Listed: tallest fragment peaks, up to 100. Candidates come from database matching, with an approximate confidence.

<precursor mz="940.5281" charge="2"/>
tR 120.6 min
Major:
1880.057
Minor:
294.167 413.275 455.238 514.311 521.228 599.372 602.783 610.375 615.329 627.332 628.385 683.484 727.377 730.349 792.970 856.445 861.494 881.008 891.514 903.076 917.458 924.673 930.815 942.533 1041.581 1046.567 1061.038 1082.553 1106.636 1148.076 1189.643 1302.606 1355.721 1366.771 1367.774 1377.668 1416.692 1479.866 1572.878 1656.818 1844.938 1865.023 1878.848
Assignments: 891.51 [y9] | 1106.64 [y11] | 1366.77 [y13] | 1479.87 [y14] | 1189.64 [b11] | 615.33 [b12-NH3^2] | 1880.06 [prec] | 1367.77 [y13+i]
Possible peptides:
1. SKANIIFNTSLGAIFGVK: strong, 90%
Elemental formula: C87H142N22O24 | Precursor mass error: -8.0 ppm | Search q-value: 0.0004 | From protein: Sulfide:quinone oxidoreductase, mitochondrial (SQOR, Q9Y6N5) | Location: 223-240 | Organism: Homo sapiens | Order not fixed by the main ion series: S1-N4, I6-F7, N8-T9, S10-L11, G12-K18

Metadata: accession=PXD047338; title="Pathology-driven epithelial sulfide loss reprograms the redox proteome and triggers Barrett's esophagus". The sample derives from Homo sapiens. Sample conditions: material: esophageal biopsy. Protease used: trypsin. Recorded on timsTOF Pro 2.